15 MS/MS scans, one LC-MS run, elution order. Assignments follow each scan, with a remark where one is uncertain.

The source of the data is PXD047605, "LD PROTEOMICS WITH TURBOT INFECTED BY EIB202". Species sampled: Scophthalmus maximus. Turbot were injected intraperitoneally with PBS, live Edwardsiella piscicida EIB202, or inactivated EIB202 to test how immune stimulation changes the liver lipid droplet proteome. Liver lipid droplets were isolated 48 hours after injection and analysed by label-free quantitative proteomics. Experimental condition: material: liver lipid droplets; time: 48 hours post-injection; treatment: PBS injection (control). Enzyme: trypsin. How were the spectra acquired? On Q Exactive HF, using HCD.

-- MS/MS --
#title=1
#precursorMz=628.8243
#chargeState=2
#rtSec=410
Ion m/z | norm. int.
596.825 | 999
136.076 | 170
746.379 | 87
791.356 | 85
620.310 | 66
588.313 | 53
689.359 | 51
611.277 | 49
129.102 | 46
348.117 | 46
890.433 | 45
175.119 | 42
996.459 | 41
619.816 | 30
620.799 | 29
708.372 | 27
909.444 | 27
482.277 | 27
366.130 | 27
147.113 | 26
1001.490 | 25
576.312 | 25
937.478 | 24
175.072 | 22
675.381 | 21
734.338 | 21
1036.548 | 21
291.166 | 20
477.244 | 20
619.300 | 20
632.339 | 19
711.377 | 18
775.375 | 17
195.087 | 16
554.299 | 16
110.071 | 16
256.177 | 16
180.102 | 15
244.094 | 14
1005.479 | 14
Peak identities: y1 = 175.119, y6 = 775.375, y8 = 1001.490, b2 = 256.177, b4 = 482.277, b6 = 708.372, y6-CH4SO = 711.377, y8-CH4SO = 937.478, y9-CH4SO = 1036.548, precursor-CH4SO^2 = 596.825, precursor-H2O^2 = 619.816, precursor-NH3^2 = 620.310
Rank 1: RVPEPEVQM(+15.99)R (strong, 90%)
Monoisotopic mass: 1255.6343 Da

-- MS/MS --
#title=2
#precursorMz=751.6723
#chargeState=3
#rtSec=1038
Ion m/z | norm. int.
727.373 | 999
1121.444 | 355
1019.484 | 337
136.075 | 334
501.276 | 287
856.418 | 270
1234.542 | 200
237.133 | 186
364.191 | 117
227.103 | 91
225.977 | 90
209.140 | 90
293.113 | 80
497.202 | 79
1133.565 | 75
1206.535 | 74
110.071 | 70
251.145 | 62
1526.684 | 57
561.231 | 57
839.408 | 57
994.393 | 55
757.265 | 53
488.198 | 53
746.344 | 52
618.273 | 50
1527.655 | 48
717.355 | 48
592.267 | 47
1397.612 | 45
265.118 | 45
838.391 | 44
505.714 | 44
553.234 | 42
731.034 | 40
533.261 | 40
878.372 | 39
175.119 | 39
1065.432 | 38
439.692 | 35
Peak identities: y1 = 175.119, y4 = 501.276, y4^2 = 251.145, y6 = 727.373, y6^2 = 364.191, y7 = 856.418, y8 = 1019.484, b2 = 237.133, b5 = 592.267, b8 = 878.372, b8^2 = 439.692, b9^2 = 497.202, b10 = 1121.444, b10^2 = 561.231, b11 = 1234.542, b12 = 1397.612, y7-H2O = 838.391, b9-H2O^2 = 488.198, a2 = 209.140, PE internal = 227.103, YE-CO internal = 265.118, YE internal = 293.113, H immonium = 110.071, Y immonium = 136.075
Rank 1: HVPEEDNGDQLYEPEPQTR (very strong, 99%)
Monoisotopic mass: 2251.9982 Da

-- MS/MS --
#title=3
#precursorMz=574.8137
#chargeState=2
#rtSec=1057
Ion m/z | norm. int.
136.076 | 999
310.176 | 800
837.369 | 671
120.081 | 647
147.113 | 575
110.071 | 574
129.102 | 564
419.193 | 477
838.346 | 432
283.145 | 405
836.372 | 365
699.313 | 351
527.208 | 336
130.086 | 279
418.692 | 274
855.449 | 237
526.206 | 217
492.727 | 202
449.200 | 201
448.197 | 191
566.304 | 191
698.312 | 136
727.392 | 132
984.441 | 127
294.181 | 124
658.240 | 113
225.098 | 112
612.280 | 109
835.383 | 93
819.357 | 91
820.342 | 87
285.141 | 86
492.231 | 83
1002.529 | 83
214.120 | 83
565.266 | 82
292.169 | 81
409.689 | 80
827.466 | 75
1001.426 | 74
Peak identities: y1 = 147.113, y2 = 294.181, b7 = 727.392, b8 = 855.449, b9 = 1002.529, y1-H2O = 129.102, y1-NH3 = 130.086, precursor-NH3^2 = 566.304, F immonium = 120.081
Rank 1: RPPTAGFQFK (strong, 90%)
Monoisotopic mass: 1147.6138 Da

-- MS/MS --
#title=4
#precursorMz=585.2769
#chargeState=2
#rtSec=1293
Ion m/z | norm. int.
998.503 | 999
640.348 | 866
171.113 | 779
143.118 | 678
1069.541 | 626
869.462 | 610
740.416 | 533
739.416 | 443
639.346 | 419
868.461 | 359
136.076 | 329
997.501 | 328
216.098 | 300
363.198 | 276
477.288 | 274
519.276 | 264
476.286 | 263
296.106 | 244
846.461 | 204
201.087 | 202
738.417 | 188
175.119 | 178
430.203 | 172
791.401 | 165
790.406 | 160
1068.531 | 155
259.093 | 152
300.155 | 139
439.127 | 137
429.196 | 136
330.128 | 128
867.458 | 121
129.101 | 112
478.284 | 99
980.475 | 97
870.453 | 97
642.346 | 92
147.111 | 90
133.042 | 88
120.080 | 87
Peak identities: y1 = 147.111, y5 = 519.276, y8 = 846.461, b3 = 439.127, y1-H2O = 129.101, a1 = 133.042, a2 = 296.106, Y immonium = 136.076
Rank 1: C(+57.02)YDLVPTSSK (moderate, 75%); else C(+57.02)YDIVPTSSK (very weak, 15%)
Looks chimeric with: VAEEVYLSTR [z=2] - b2 = 171.113, y1 = 175.119, b3 = 300.155, y3 = 363.198, b4 = 429.196, y4 = 476.286, y5 = 639.346, y6 = 738.417, y7 = 867.458

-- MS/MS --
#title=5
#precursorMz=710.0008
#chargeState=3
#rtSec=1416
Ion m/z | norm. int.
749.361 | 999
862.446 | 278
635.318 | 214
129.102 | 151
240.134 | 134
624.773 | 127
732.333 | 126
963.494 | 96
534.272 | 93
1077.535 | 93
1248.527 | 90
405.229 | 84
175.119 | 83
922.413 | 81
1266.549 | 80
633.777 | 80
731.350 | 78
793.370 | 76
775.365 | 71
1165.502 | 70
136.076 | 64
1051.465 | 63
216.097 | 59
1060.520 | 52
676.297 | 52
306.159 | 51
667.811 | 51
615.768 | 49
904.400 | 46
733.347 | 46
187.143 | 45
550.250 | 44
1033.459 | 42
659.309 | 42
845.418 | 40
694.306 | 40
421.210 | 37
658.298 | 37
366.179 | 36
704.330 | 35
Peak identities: y1 = 175.119, y2 = 306.159, y3 = 405.229, y4 = 534.272, y5 = 635.318, y6 = 749.361, y7 = 862.446, y8 = 963.494, y9 = 1077.535, b3 = 421.210, b4 = 550.250, b6 = 694.306, b7 = 793.370, b8 = 922.413, b9 = 1051.465, b10 = 1165.502, b11 = 1266.549, b11^2 = 633.777, y6-H2O = 731.350, y6-NH3 = 732.333, y6-H2O^2 = 366.179, y7-NH3 = 845.418, y9-NH3 = 1060.520, y11-H2O^2 = 659.309, b2-H2O = 240.134, b6-H2O = 676.297, b7-H2O = 775.365, b8-H2O = 904.400, b9-H2O = 1033.459, b11-H2O = 1248.527, b11-H2O^2 = 624.773, precursor-NH3^3 = 704.330, NT internal = 216.097, Y immonium = 136.076
Rank 1: EKYEGSVEENTINTEVMR (very strong, 99%)
Monoisotopic mass: 2126.9790 Da

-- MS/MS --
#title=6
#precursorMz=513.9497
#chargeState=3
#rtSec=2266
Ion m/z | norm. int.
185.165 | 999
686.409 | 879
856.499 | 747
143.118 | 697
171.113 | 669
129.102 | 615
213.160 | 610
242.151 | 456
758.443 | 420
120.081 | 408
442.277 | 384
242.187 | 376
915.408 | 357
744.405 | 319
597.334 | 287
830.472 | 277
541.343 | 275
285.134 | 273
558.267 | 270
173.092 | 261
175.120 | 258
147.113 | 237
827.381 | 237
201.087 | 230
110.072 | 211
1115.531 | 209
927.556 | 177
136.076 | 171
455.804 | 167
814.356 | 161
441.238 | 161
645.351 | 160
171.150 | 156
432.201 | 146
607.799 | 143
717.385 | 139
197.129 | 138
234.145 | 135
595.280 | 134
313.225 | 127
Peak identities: y1 = 175.120, y7 = 814.356, y8 = 915.408, y10 = 1115.531, y10^2 = 558.267, y11^2 = 607.799, b2 = 213.160, a2 = 185.165, H immonium = 110.072
Rank 1: LVLVSLTC(+57.02)EGGHVR (strong, 90%)
Monoisotopic mass: 1538.8239 Da

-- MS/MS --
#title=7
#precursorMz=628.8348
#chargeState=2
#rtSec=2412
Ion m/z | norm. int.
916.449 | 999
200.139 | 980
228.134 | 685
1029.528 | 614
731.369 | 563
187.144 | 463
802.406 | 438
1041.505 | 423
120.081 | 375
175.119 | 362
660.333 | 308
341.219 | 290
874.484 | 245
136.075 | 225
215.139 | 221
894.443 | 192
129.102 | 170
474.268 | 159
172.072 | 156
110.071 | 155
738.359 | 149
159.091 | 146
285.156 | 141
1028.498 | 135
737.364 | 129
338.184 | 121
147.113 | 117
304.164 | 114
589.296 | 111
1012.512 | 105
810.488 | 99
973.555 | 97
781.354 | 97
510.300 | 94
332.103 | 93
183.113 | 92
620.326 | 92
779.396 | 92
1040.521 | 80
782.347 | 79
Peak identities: y1 = 175.119, y2 = 304.164, y4 = 474.268, y5 = 589.296, y6 = 660.333, y7 = 731.369, y8 = 802.406, y9 = 916.449, y10 = 1029.528, b2 = 228.134, b3 = 341.219, y10-NH3 = 1012.512, a2 = 200.139, precursor-NH3^2 = 620.326
Rank 1: NLLNAAADAVER (very strong, 99%)
Monoisotopic mass: 1255.6521 Da

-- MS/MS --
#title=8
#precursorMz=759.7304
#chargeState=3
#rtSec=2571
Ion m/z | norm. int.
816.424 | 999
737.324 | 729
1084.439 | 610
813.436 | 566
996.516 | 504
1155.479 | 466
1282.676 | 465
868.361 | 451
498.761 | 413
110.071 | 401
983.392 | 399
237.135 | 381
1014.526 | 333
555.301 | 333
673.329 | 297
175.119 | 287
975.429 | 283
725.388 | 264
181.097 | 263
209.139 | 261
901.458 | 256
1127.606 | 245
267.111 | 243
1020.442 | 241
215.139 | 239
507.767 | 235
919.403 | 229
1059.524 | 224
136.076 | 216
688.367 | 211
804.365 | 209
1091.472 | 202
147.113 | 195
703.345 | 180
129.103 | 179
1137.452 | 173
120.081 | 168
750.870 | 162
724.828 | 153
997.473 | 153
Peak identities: y1 = 175.119, y7 = 813.436, y10 = 1127.606, y10-H2O^2 = 555.301, H immonium = 110.071, F immonium = 120.081
Rank 1: STITTTTITETSQVPSFHGIR (weak, 60%)

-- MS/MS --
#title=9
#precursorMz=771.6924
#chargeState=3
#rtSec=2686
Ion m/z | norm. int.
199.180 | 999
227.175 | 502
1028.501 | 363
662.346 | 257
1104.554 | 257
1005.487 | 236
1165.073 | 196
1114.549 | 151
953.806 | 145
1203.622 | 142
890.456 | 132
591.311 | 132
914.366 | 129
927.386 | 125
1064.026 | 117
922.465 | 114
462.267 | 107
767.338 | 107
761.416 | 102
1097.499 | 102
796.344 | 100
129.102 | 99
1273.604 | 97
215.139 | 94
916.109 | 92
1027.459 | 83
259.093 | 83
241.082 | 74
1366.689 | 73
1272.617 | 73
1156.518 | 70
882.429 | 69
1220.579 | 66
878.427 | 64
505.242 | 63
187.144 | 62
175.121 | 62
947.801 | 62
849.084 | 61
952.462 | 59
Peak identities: y7 = 796.344, y8 = 927.386, y10 = 1097.499, b11 = 1273.604, y1-H2O = 129.102
Rank 1: M(+15.99)TIEKPEELEGLMDQAGYDK (weak, 60%)
Looks chimeric with: EEEELM(+15.99)FDWGDK [z=2] - b2 = 259.093, y4 = 505.242, y6 = 767.338, y7 = 914.366, y8 = 1027.459

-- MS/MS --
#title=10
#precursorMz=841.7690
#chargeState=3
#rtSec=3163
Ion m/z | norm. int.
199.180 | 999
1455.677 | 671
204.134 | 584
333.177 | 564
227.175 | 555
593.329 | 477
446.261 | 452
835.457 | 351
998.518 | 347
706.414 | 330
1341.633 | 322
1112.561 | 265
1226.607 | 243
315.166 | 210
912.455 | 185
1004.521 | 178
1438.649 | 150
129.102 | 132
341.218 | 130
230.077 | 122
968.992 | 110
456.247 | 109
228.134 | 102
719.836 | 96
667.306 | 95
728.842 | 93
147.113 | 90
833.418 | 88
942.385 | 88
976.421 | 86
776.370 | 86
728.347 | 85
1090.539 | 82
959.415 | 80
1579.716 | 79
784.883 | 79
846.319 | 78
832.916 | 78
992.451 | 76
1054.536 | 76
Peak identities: y1 = 147.113, y17^2 = 912.455, y18^2 = 968.992, y19^2 = 1004.521, y1-H2O = 129.102
Rank 1: VSTEVAITSMDLSVVDKDQSIGTK (weak, 60%)

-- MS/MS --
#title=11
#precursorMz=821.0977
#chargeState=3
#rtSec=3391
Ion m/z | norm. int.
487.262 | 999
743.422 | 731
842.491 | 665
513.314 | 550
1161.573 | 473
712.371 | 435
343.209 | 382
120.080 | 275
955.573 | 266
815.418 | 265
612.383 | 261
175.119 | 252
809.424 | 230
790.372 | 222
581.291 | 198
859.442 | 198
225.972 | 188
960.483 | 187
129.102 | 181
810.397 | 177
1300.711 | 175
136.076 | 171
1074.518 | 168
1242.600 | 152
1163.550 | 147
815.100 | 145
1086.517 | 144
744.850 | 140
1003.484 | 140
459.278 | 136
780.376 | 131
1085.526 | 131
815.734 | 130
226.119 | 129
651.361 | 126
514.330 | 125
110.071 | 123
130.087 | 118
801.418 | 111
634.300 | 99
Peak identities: y1 = 175.119, y3 = 343.209, y5 = 513.314, y6 = 612.383, y7 = 743.422, y8 = 842.491, y9 = 955.573, y12 = 1300.711, b5 = 487.262, b7 = 712.371, b8 = 859.442, b9 = 960.483, b11 = 1161.573, b11^2 = 581.291, b15^2 = 810.397, b14-H2O^2 = 744.850, precursor-NH3^3 = 815.418, PQ internal = 226.119, F immonium = 120.080
Rank 1: RGSSVPQFTNSPTM(+15.99)IVMVGLPAR (very strong, 99%)
Monoisotopic mass: 2460.2617 Da

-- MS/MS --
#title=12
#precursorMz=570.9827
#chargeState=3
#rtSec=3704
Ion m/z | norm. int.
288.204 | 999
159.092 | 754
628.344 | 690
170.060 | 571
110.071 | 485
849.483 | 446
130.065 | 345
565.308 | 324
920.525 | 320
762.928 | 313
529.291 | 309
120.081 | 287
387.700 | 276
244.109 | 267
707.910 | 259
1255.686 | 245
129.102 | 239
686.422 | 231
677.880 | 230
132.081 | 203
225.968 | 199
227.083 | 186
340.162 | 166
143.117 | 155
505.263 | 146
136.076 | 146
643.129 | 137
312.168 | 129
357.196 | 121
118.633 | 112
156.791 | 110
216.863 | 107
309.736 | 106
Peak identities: y2 = 288.204, y6 = 686.422, y7 = 849.483, y8 = 920.525, y9^2 = 529.291, y11 = 1255.686, y11^2 = 628.344, y12^2 = 677.880, y14^2 = 762.928, b2 = 244.109, b3 = 357.196, precursor-NH3^3 = 565.308, H immonium = 110.071, Y immonium = 136.076, W immonium = 159.092
Rank 1: WGLVPTHAYAVLDIR (very strong, 99%)
Monoisotopic mass: 1709.9253 Da

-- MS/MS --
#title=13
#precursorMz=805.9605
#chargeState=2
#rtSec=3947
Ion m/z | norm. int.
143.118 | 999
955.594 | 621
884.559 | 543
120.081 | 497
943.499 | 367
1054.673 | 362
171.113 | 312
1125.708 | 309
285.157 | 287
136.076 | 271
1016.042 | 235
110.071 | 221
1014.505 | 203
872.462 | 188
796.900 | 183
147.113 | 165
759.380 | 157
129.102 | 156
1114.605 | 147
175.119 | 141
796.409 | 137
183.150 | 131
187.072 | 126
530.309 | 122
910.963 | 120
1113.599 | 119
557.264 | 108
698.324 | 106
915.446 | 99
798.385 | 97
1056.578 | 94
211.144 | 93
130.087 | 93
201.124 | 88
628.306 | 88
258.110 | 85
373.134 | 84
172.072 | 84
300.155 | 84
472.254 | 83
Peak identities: y1 = 175.119, y8 = 884.559, y9 = 955.594, y10 = 1054.673, y11 = 1125.708, b2 = 187.072, b3 = 258.110, b4 = 373.134, b6 = 557.264, ADL internal = 300.155
Rank 1: GEADLAVAPLTITAIR (very strong, 99%)
Monoisotopic mass: 1609.9039 Da

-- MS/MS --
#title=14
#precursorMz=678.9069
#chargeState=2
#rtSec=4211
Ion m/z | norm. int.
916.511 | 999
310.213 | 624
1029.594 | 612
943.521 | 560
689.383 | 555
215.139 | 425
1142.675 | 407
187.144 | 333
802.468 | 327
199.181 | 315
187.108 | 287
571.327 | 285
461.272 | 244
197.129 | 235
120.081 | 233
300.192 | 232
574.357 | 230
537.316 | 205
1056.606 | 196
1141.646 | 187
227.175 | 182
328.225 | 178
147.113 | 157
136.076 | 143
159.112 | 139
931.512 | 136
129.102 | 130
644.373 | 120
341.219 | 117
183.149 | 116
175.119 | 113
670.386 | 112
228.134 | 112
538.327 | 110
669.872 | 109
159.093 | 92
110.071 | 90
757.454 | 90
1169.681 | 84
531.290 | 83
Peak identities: y1 = 147.113, y4 = 461.272, y5 = 574.357, y6 = 689.383, y7 = 802.468, y8 = 916.511, y9 = 1029.594, y10 = 1142.675, b2 = 215.139, b3 = 328.225, y1-H2O = 129.102, b2-H2O = 197.129, b3-H2O = 310.213, b5-NH3 = 538.327, a2 = 187.144, LL-CO internal = 199.181, LL internal = 227.175, LN internal = 228.134, LLN internal = 341.219
Rank 1: LTLLNIDISNIK (very strong, 99%)
Monoisotopic mass: 1355.8024 Da

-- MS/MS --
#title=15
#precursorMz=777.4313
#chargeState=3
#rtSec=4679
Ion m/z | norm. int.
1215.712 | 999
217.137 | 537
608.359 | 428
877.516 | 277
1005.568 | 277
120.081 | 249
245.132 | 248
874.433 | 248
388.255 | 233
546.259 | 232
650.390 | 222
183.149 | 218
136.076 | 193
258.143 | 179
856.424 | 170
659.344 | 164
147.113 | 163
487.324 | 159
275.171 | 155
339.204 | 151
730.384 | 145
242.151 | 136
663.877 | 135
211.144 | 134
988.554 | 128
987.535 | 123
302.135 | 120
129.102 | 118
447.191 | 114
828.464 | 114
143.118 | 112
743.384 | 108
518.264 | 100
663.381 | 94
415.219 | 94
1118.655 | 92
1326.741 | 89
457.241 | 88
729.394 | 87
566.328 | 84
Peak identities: y1 = 147.113, y2 = 275.171, y3 = 388.255, y4 = 487.324, y5 = 650.390, y7 = 877.516, y8 = 1005.568, y9 = 1118.655, y10 = 1215.712, y10^2 = 608.359, b2 = 245.132, b4 = 447.191, b5 = 546.259, b6 = 659.344, b7 = 730.384, b9 = 874.433, y1-H2O = 129.102, y2-NH3 = 258.143, y8-NH3 = 988.554, y11-NH3 = 1326.741, y11-NH3^2 = 663.877, b9-H2O = 856.424, a2 = 217.137, a5 = 518.264, PL-CO internal = 183.149, PL internal = 211.144, IQ internal = 242.151, SDV internal = 302.135, IQP internal = 339.204, ISDV internal = 415.219, PLQNL internal = 566.328, PLQNLY internal = 729.394, Y immonium = 136.076
Rank 1: MISDVIASGIQPLQNLYVIQK (very strong, 99%)
Monoisotopic mass: 2329.2716 Da